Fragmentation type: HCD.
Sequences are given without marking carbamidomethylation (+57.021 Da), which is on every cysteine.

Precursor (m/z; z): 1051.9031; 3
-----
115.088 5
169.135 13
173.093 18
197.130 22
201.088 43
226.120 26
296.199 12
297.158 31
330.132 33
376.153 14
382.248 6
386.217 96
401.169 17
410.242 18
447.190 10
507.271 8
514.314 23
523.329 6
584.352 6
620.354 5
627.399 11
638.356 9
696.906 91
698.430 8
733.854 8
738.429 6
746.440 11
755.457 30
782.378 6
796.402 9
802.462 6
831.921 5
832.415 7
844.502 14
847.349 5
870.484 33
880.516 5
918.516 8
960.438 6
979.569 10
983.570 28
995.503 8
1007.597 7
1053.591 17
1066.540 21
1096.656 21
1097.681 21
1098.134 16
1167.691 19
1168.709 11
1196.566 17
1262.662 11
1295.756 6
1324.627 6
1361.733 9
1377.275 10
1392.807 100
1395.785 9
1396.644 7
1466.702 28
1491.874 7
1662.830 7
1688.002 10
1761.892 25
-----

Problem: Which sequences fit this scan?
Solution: AEEAPYDAIHVGAAAPVVPQALIDQLKPGGR
Chance of being right: 0.99

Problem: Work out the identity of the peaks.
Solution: 386.22 y4; 514.31 y5; 627.40 y6; 755.46 y7; 870.48 y8; 983.57 y9; 1096.66 y10; 1167.69 y11; 584.35 y11^2; 1295.76 y12; 1392.81 y13; 696.91 y13^2; 1491.87 y14; 746.44 y14^2; 1688.00 y16; 844.50 y16^2; 979.57 y20^2; 1377.28 y27^2; 201.09 b2; 330.13 b3; 401.17 b4; 847.35 b8; 960.44 b9; 1196.57 b11; 1324.63 b13; 1466.70 b15; 733.85 b15^2; 782.38 b16^2; 1662.83 b17; 831.92 b17^2; 1761.89 b18; 738.43 y7-17; 173.09 a2; 169.14 internal PV-28; 197.13 internal PV; 226.12 internal PQ; 296.20 internal PVV; 297.16 internal PQA; 376.15 internal PYD; 410.24 internal PQAL; 447.19 internal APYD; 523.33 internal PQALI; 638.36 internal PQALID; 832.42 b17^2 isotope